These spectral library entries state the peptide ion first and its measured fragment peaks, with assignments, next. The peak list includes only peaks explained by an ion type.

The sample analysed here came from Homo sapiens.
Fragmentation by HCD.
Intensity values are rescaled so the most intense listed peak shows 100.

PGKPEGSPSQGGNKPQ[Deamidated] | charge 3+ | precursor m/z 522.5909
101.07	21 immonium Q
155.08	11 b2
157.10	14 internal SP-CO
167.08	7 internal SP-H2O
185.09	18 internal SP
186.12	22 internal GK
227.10	23 y2-H2O
229.09	7 internal GGN
243.15	16 internal NK
245.11	80 y2
283.18	55 b3
284.12	13 internal PEG
313.15	8 internal PSQ
318.16	11 b7-H2O 2+
357.19	22 internal GGNK
366.69	14 b8-H2O 2+
371.16	25 internal PEGS
373.21	15 y3
375.69	26 b8 2+
410.20	15 b9-H2O 2+
419.21	17 b9 2+
448.71	22 y9-NH3 2+
457.22	33 y9 2+
474.23	7 b10-H2O 2+
509.27	10 b5
544.27	18 y5
555.24	8 internal PEGSPS
566.30	11 b6
584.27	7 y6-NH3
601.29	100 y6
635.32	19 b7-H2O
653.33	82 b7
712.32	48 y7-NH3
729.35	18 y7
816.38	40 y8
819.40	19 b9-H2O
837.41	20 b9
913.43	9 y9
Confidence in the match: strong

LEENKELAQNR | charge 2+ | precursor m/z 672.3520
175.12	34 y1
215.14	56 a2
240.13	36 internal KE-H2O
243.11	14 internal QN
243.14	66 b2
258.15	18 internal KE
289.16	16 y2
372.18	17 b3
417.22	31 y3
486.77	14 y8 2+
488.25	51 y4
542.28	35 y9-H2O 2+
551.29	36 y9 2+
597.28	10 b5-NH3
601.34	87 y5
606.80	30 y10-H2O 2+
615.80	29 y10 2+
663.84	60 parent-NH3 2+
712.37	9 y6-H2O
730.39	100 y6
858.48	45 y7
972.53	42 y8
1101.56	33 y9
Confidence in the match: very strong

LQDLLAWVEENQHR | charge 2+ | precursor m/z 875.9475
159.09	3 immonium W
175.12	12 y1
199.18	4 internal LL-CO
214.15	8 a2
225.12	7 b2-NH3
227.18	4 internal LL
229.12	9 internal DL
242.15	28 b2
244.09	12 internal QD
312.18	8 y2
340.15	5 b3-NH3
342.20	15 internal DLL
357.18	72 b3
413.24	10 internal DLLA
440.24	4 y3
442.27	14 a4
453.24	7 b4-NH3
470.26	26 b4
554.28	10 y4
583.34	6 b5
654.38	6 b6
683.32	16 y5
755.38	5 y12 2+
812.36	43 y6
840.46	3 b7
894.41	3 y7-NH3
911.43	59 y7
1080.48	4 y8-NH3
1097.51	88 y8
1151.52	7 y9-NH3
1168.55	100 y9
1281.63	43 y10
1394.71	9 y11
1509.75	23 y12
Confidence in the match: very strong

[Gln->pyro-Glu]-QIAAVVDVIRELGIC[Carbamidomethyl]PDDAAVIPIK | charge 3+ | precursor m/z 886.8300
129.10	11 y1-H2O
133.04	38 immonium C(cam)
147.11	15 y1
296.16	59 b3
339.20	17 a4
357.25	100 y3
367.20	96 b4
399.15	9 internal PDDA
438.27	14 a5
466.27	55 b5
470.33	34 y4
569.25	13 internal PDDAAV
569.41	10 y5
599.81	14 y11 2+
940.52	9 y17 2+
1038.58	72 y10
1047.57	32 y19 2+
1097.10	13 y20 2+
1146.63	11 y21 2+
1177.66	18 b11
1198.61	32 y11
1290.74	19 b12
1347.76	76 b13
1460.85	51 b14
Confidence in the match: strong

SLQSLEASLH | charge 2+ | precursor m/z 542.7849
110.07	18 immonium H
156.08	63 y1
173.13	100 a2
198.09	8 internal QS-H2O
201.12	23 b2
215.14	5 internal LE-CO
216.10	6 internal QS
242.15	3 internal LQ
243.13	12 internal LE
251.15	3 y2-H2O
269.16	12 y2
311.17	5 b3-H2O
312.15	5 b3-NH3
314.17	3 internal LEA
329.18	5 b3
356.19	14 y3
398.20	4 b4-H2O
401.20	3 internal SLEA
409.22	5 y4-H2O
416.22	3 b4
427.23	21 y4
433.72	5 y8-H2O 2+
538.26	12 y5-H2O
556.27	17 y5
669.36	9 y6
738.38	3 y7-H2O
756.39	19 y7
866.44	3 y8-H2O
867.43	12 y8-NH3
Confidence in the match: very strong